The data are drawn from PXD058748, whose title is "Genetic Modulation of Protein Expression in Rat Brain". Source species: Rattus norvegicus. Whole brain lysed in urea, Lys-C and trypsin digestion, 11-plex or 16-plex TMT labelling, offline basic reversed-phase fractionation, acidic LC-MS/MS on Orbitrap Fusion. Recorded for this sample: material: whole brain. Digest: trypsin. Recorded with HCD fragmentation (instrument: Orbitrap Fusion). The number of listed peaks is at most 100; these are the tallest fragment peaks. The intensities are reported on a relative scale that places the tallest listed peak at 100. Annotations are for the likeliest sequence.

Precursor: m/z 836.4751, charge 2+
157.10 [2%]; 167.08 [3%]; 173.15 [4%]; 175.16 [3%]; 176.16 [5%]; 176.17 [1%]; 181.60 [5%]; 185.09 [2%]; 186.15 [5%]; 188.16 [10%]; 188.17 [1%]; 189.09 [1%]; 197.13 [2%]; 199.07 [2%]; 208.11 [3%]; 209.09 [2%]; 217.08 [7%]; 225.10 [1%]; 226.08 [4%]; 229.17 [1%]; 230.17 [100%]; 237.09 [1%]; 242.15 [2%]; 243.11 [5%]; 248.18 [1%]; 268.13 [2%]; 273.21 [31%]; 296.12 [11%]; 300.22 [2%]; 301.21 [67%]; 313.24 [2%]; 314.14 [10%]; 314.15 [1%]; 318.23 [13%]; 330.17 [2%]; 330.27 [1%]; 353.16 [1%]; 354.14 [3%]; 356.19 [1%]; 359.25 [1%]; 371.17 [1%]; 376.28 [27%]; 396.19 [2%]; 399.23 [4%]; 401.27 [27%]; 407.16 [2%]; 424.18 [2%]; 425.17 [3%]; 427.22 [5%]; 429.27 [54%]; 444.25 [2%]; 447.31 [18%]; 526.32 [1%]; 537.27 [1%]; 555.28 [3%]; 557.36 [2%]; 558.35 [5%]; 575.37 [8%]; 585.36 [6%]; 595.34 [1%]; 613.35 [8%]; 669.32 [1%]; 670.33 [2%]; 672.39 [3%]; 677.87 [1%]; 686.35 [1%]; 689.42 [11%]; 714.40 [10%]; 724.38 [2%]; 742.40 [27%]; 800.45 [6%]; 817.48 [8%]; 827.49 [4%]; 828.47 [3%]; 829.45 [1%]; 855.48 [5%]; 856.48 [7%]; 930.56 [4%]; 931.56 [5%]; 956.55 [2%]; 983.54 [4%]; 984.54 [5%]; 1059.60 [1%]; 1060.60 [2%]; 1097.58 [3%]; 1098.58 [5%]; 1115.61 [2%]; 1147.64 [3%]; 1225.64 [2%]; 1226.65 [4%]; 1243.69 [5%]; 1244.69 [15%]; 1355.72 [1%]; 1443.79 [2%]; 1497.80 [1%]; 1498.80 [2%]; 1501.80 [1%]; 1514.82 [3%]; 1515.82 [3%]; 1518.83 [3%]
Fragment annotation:
ion	m/z
intact tag	230.17
b1	301.21
b2	429.27
a1	273.21
y1	376.28
a2	401.27
b5	742.40
y2	447.31
y4	689.42
internal PSE-H2O	296.12
internal PSE	314.14
a5	714.40
y3	575.37
b4	613.35
y5	817.48
internal SE	217.08
y5-NH3	800.45
a4	585.36
b6	855.48
internal PSEI	427.22
b7 M+1	984.54
internal QN	243.11
y9	1243.69
y3-NH3	558.35
y9-NH3	1226.65
b7	983.54
a6	827.49
y6	930.56
internal PSEIQ	555.28
y4-NH3	672.39
internal PS-H2O	167.08
b8	1097.58
internal IQ	242.15
internal SE-H2O	199.07
y3-H2O	557.36
internal PS	185.09
b9	1225.64
internal SEI	330.17
internal PS-CO	157.10
b5-H2O	724.38
internal PSEIQN	669.32
internal IQN	356.19
b4-H2O	595.34
internal QNQ	371.17
internal NQA	314.15
y7	1059.60
b3	526.32
y1-NH3	359.25
internal SE-CO	189.09
Sequences that fit:
1. [TMT6plex]-AQPSEIQNQAK[TMT6plex] (almost certain, 99%)
Precursor error: -0.0 ppm
Matched intensity: 77%
From protein: Apolipoprotein A-II (Apoa2, P04638)
Location: 52-62
Order taken from the database: none